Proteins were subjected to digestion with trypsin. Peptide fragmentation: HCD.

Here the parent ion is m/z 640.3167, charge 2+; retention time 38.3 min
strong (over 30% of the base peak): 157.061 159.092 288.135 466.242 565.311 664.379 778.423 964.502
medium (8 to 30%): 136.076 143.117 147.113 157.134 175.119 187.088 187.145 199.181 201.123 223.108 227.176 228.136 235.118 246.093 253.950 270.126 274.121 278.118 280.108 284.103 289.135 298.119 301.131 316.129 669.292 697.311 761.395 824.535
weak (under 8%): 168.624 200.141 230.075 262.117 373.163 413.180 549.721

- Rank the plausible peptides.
  EWWNVVGSFR
Confidence: 0.99

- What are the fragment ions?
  {"159.092": "immonium W", "175.119": "y1", "288.135": "a2", "298.119": "b2-18", "301.131": "int(WN)", "316.129": "b2", "466.242": "y4", "565.311": "y5", "664.379": "y6", "697.311": "b5-18", "761.395": "y7-17", "778.423": "y7", "964.502": "y8"}